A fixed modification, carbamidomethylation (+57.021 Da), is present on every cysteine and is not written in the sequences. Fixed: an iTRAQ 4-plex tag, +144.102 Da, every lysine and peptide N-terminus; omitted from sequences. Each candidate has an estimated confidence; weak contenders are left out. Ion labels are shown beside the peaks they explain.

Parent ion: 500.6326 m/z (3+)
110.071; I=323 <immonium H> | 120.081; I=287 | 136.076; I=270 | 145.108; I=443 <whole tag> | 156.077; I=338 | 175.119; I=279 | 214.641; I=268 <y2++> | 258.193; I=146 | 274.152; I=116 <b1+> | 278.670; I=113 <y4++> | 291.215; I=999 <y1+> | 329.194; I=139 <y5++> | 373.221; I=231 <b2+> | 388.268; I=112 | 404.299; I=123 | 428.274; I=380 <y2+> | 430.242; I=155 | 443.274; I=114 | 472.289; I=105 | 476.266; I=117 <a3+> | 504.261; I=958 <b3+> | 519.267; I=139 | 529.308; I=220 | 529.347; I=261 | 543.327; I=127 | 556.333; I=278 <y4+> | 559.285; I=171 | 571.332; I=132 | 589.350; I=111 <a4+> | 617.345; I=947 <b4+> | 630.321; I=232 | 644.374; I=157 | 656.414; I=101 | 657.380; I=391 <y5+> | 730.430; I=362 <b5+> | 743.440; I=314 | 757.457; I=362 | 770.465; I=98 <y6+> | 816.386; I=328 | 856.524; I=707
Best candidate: EVMILITGAHK
P(correct): 99%
Molecular formula: C62[13C]6H118N16[15N]2O17S
Error: -1.7 ppm
Explained intensity: 55%
Cleavages seen: 9 of 10
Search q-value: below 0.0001

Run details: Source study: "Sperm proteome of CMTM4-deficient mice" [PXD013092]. Organism of origin: Mus musculus. Pooled sperm proteins reduced with DTT, alkylated with iodoacetamide, trypsin digested overnight, iTRAQ labelled; analysed on a Q Exactive. Conditions of this sample: material: sperm; itraq mix: Cmtm4 knockout and wild type. Protease for the digest: trypsin. The experiment used Q Exactive as its mass spectrometer.